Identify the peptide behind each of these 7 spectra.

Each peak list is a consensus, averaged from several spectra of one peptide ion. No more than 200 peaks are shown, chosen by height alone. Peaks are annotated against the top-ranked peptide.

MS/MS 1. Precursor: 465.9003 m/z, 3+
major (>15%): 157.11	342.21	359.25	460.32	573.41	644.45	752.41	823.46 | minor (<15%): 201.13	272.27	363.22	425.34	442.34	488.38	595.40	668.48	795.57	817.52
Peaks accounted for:
| m/z | ion |
|---|---|
| 157.11 | y_1-H2O |
| 342.21 | y_3-NH3 |
| 359.25 | y_3 |
| 363.22 | b_3-H2O |
| 442.34 | y_4-H2O |
| 460.32 | y_4 |
| 573.41 | y_5 |
| 595.40 | a_5 |
| 644.45 | y_6 |
| 752.41 | b_6 |
| 823.46 | b_7 |
Candidate: NEHELEALTPSR
Chance of being right: 90%

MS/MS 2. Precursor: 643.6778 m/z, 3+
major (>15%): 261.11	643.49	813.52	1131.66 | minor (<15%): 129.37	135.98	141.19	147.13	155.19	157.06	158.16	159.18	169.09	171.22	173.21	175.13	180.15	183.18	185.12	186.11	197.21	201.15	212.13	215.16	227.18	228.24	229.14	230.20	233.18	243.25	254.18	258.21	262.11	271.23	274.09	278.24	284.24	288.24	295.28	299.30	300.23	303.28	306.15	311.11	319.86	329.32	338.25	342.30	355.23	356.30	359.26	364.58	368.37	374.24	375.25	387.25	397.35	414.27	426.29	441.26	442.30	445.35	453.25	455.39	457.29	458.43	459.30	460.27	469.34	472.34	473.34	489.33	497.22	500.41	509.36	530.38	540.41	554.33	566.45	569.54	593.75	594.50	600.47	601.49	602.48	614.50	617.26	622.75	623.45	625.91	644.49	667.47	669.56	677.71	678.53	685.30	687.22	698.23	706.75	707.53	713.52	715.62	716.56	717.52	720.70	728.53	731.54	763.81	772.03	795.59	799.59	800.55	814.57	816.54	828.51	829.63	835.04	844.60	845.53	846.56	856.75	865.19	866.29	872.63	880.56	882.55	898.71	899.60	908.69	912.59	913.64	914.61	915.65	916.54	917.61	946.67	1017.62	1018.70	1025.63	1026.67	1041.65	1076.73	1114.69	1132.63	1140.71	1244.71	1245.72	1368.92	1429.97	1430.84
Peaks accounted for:
| m/z | ion |
|---|---|
| 158.16 | y_1-NH3 |
| 159.18 | imm(W) |
| 173.21 | a_2 |
| 175.13 | y_1 |
| 183.18 | b_2-H2O |
| 201.15 | b_2 |
| 254.18 | b_3-H2O |
| 303.28 | y_2 |
| 387.25 | b_4 |
| 489.33 | y_3 |
| 509.36 | y_8++ |
| 566.45 | y_9++ |
| 602.48 | y_4 |
| 685.30 | b_7 |
| 687.22 | y_11++ |
| 715.62 | y_12++ |
| 717.52 | y_5 |
| 772.03 | y_13++ |
| 828.51 | y_6-NH3 |
| 829.63 | y_14++ |
| 845.53 | y_6 |
| 846.56 | y_6 iso1 |
| 865.19 | y_15++ |
| 908.69 | y_16++ |
| 912.59 | b_9 |
| 916.54 | y_7 |
| 917.61 | y_7 iso1 |
| 1017.62 | y_8 |
| 1018.70 | y_8 iso1 |
| 1131.66 | y_9 |
| 1132.63 | y_9 iso1 |
| 1244.71 | y_10 |
| 1245.72 | y_10 iso1 |
Candidate: LSADIGQLNTAQDIWKR
Chance of being right: 99%

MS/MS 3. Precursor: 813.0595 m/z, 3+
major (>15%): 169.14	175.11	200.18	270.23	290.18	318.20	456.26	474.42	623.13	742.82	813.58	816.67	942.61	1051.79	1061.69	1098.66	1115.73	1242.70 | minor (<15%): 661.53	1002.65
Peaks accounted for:
| m/z | ion |
|---|---|
| 175.11 | y_1 |
| 290.18 | a_2 |
| 318.20 | b_2 |
| 742.82 | y_13++ |
| 816.67 | y_14++ |
| 942.61 | y_8-NH3 |
| 1051.79 | y_19-H2O++ |
| 1242.70 | y_11 |
Candidate: MWSC[Carbamidomethyl]LAGFIEPGESLEEAVRR
Chance of being right: 90%

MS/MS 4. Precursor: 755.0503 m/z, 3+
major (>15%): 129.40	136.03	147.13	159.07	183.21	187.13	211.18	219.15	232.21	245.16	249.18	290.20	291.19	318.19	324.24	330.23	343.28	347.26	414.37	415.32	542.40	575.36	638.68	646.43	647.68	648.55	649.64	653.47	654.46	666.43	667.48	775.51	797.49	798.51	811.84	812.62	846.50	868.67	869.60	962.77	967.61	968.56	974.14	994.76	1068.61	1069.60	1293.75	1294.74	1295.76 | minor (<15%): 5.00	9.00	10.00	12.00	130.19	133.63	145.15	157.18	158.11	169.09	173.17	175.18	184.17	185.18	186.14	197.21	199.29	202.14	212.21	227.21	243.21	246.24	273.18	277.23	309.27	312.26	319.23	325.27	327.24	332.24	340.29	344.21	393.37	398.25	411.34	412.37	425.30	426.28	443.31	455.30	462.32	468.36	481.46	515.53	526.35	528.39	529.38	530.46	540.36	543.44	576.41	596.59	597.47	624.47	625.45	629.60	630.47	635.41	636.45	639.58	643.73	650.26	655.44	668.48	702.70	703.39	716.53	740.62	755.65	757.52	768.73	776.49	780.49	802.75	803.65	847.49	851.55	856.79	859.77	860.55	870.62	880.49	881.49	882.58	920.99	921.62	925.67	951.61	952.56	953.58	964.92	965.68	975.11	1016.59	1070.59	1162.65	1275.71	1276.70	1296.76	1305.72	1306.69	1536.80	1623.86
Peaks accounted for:
| m/z | ion |
|---|---|
| 147.13 | y_1 |
| 159.07 | imm(W) |
| 246.24 | y_2 |
| 290.20 | a_2 |
| 318.19 | b_2 |
| 343.28 | y_3 |
| 414.37 | y_4 |
| 528.39 | b_4 |
| 529.38 | y_5 |
| 647.68 | y_12++ |
| 666.43 | y_6 |
| 757.52 | a_7 |
| 768.73 | y_15++ |
| 797.49 | y_7 |
| 868.67 | y_17++ |
| 925.67 | b_17++ |
| 967.61 | y_9 |
| 968.56 | y_9 iso1 |
| 1068.61 | y_10 |
| 1275.71 | y_12-H2O |
| 1276.70 | y_12-NH3 |
| 1293.75 | y_12 |
Candidate: MWPLLSGGQPQTVAMHDAPVK
Chance of being right: 99%

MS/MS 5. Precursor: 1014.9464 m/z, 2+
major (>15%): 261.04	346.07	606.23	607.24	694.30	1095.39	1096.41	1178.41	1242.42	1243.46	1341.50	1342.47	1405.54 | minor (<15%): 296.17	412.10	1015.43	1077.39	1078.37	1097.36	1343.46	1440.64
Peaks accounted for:
| m/z | ion |
|---|---|
| 261.04 | b_2 |
| 606.23 | b_5-H2O |
| 607.24 | y_5 |
| 694.30 | y_6 |
| 1077.39 | y_10-H2O |
| 1078.37 | y_10-NH3 |
| 1095.39 | y_10 |
| 1096.41 | y_10 iso1 |
| 1242.42 | y_11 |
| 1243.46 | y_11 iso1 |
| 1405.54 | y_12 |
Candidate: LFYTVYM[Oxidation]GTENSSEDTR
Chance of being right: 90%

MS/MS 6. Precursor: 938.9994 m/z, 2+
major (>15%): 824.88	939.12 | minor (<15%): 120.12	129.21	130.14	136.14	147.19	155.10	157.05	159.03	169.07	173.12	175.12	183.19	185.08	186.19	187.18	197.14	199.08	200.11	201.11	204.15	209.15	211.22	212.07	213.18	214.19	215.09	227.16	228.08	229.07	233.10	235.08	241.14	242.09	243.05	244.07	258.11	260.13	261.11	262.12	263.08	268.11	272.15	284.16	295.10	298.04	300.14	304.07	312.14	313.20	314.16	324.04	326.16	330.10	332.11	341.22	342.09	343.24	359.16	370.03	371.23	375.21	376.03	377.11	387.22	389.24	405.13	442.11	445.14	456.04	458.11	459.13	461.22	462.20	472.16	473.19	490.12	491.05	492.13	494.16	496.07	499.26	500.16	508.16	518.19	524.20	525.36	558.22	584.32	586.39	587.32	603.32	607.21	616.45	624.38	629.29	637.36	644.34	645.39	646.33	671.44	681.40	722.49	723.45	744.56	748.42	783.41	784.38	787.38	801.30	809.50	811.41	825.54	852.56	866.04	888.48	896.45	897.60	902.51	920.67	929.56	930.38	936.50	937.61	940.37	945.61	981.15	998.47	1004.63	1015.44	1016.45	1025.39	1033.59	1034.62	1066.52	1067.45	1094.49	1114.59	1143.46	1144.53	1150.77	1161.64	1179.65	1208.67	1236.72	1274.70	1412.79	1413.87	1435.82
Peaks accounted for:
| m/z | ion |
|---|---|
| 120.12 | imm(F) |
| 129.21 | y_1-H2O |
| 147.19 | y_1 |
| 201.11 | a_2 |
| 229.07 | b_2 |
| 260.13 | y_2 |
| 371.23 | y_3-H2O |
| 389.24 | y_3 |
| 472.16 | b_4-H2O |
| 473.19 | b_4-NH3 |
| 490.12 | b_4 |
| 491.05 | b_4 iso1 |
| 586.39 | b_5-NH3 |
| 603.32 | b_5 |
| 646.33 | y_5 |
| 783.41 | y_6 |
| 784.38 | y_6 iso1 |
| 809.50 | b_13++ |
| 824.88 | y_13++ |
| 896.45 | y_7 |
| 897.60 | y_7 iso1 |
| 930.38 | precursor-H2O++ |
| 1033.59 | y_8 |
| 1034.62 | y_8 iso1 |
| 1161.64 | y_9 |
| 1274.70 | y_10 |
Candidate: LDFNLLQHLHQEELK
Chance of being right: 99%

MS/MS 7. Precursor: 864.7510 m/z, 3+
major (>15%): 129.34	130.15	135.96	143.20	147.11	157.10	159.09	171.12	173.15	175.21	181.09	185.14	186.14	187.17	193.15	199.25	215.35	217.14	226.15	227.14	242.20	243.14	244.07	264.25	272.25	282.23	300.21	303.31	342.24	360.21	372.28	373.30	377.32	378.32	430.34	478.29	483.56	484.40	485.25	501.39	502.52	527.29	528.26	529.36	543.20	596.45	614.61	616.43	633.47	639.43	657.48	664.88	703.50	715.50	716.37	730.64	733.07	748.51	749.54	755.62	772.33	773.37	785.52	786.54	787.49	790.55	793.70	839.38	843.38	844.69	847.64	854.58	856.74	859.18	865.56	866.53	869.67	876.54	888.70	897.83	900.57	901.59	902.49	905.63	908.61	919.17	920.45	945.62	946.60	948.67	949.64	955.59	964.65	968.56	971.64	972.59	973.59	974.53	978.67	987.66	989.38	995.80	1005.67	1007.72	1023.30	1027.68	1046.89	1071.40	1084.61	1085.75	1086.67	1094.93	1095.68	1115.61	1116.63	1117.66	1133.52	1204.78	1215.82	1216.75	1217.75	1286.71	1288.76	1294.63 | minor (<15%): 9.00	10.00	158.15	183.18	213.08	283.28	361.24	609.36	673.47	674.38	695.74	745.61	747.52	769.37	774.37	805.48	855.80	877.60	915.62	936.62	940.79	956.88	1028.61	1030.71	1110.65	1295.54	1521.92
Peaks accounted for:
| m/z | ion |
|---|---|
| 135.96 | imm(Y) |
| 147.11 | y_1 |
| 157.10 | a_2 |
| 185.14 | b_2 |
| 242.20 | b_3 |
| 372.28 | y_3 |
| 377.32 | a_4 |
| 501.39 | y_4 |
| 596.45 | y_5-H2O |
| 786.54 | y_7 |
| 787.49 | y_7 iso1 |
| 888.70 | y_16++ |
| 901.59 | y_8 |
| 902.49 | y_8 iso1 |
| 972.59 | y_9 |
| 995.80 | y_18++ |
| 1085.75 | y_10 |
| 1086.67 | y_10 iso1 |
| 1094.93 | y_20++ |
| 1204.78 | y_22++ |
| 1216.75 | y_11 |
Candidate: LAGYPTTLDEDEAMLADGN[Deamidated]LEPKK
Chance of being right: 99%

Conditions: In terms of species, the sample is from Zea mays. Fragmentation = HCD. Fragments were measured at unit resolution, so match them within 0.5 m/z.